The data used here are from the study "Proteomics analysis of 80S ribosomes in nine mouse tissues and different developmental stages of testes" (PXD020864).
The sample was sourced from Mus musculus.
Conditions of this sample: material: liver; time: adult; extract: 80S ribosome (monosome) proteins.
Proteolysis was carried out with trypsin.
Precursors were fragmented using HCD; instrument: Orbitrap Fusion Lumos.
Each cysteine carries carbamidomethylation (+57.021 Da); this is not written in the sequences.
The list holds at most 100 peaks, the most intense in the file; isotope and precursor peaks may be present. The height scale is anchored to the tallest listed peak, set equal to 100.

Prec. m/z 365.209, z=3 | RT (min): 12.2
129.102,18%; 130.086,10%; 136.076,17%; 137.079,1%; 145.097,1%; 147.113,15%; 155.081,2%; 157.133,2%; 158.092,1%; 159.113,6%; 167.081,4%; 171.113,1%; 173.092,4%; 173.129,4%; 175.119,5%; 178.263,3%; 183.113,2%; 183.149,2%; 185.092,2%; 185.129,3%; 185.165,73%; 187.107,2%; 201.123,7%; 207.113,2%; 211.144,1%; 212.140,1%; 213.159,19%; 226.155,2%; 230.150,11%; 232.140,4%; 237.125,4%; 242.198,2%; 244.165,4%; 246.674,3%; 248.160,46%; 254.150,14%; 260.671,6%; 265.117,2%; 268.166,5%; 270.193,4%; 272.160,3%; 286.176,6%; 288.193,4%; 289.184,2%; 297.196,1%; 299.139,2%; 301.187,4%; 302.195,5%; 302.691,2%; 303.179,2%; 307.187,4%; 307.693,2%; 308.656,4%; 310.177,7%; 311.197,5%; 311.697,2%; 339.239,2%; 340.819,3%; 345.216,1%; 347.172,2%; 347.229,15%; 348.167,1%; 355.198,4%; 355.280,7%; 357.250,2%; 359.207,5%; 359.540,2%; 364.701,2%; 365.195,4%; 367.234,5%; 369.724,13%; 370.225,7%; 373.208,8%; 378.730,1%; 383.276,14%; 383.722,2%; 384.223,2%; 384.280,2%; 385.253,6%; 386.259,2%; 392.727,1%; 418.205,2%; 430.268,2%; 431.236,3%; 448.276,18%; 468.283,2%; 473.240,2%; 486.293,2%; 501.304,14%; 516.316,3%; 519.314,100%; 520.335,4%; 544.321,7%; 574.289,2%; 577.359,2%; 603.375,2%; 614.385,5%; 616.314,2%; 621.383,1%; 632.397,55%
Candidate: RILHTYYK (firm, 99%)
Formula: C52H80N14O12; Calculated monoisotopic mass: 1092.6080 Da; Explained intensity: 20%; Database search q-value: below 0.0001; Species: Mus musculus; Precursor neutral mass: 1092.605 Da
Peak identities: 129.102 -> y(1)-H2O, 130.086 -> y(1)-NH3, 136.076 -> immonium Y, 137.079 -> immonium Y M+1, 147.113 -> y(1), 237.125 -> y(3)²⁺, 242.198 -> a(2), 260.671 -> b(4)²⁺, 270.193 -> b(2), 310.177 -> y(2), 311.197 -> b(5)²⁺, 311.697 -> b(5)²⁺ M+1, 347.172 -> y(5)-H2O²⁺, 355.280 -> a(3), 359.207 -> parent-H2O³⁺, 359.540 -> parent-H2O³⁺ M+1, 383.276 -> b(3), 383.722 -> b(6)-H2O²⁺, 384.223 -> b(6)-H2O²⁺ M+1, 384.280 -> b(3) M+1, 392.727 -> b(6)²⁺, 473.240 -> y(3), 520.335 -> b(4), 574.289 -> y(4), 603.375 -> b(5)-H2O, 621.383 -> b(5)